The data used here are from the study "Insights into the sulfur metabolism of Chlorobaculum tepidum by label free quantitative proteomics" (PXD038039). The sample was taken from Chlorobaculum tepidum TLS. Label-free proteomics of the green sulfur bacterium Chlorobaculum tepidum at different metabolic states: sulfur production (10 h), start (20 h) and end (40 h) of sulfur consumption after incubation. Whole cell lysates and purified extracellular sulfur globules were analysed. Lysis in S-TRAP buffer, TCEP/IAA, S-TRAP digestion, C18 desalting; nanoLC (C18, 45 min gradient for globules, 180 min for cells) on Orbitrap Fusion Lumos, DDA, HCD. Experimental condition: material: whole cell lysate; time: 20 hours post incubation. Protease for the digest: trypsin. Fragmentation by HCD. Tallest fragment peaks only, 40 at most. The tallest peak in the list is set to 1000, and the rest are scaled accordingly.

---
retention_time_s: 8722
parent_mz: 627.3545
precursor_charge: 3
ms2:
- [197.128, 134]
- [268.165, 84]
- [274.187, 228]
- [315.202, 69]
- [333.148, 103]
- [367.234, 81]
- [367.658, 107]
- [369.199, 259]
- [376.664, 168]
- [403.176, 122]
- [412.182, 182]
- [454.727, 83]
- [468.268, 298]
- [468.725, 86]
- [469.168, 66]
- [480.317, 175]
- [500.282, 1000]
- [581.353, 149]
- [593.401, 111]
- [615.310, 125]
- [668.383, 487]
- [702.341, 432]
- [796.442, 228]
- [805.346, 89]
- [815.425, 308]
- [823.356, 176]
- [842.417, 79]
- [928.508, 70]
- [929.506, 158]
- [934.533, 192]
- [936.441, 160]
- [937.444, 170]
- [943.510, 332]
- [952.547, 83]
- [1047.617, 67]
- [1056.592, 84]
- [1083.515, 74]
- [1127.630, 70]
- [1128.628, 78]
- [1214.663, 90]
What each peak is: 268.165 internal-PVA, 274.187 y2+, 367.234 internal-PVAV, 480.317 b5+, 500.282 y4+, 593.401 b6+, 615.310 y5+, 702.341 y6+, 815.425 y7+, 928.508 y8+, 934.533 b10-H2O+, 952.547 b10+, 1047.617 b11-H2O+
Putative peptide: IPVAVITNGSLLSDPEVR
Assignment confidence: 0.90
Lower-ranked matches: none in contention
Modifications: none
Monoisotopic mass: 1879.0415 Da
Explained intensity: 42%
Source protein: MoaA/nifB/pqqE family protein (CT1440, Q8KCI1)
Location: 99-116